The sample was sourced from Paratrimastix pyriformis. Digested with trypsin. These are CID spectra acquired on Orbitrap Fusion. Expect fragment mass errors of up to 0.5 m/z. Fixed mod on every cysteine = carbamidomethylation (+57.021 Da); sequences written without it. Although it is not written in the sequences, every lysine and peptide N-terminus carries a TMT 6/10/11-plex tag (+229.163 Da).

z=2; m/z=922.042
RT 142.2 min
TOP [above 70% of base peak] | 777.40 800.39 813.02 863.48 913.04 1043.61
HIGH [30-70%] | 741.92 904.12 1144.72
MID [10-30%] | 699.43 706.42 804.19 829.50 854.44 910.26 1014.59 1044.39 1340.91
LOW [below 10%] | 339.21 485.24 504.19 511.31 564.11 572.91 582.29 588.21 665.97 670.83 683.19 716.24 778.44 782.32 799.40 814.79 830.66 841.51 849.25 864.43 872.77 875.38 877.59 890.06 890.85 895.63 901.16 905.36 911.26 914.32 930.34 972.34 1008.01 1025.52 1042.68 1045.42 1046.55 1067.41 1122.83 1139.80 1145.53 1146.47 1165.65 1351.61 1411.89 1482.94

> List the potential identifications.
#1 GTTVQITITPVAAAATV	almost certain

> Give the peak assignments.
y9	800.39
y11	1014.59
b4	588.21
b6	829.50
b8	1043.61
b9	1144.72
b11	1340.91
b12	1411.89
b13	1482.94
y6-H2O	485.24
y10-H2O	895.63
y8 or b5-NH3	699.43
p-H2O^2	913.04
b6 isotope	830.66
b9 isotope	1145.53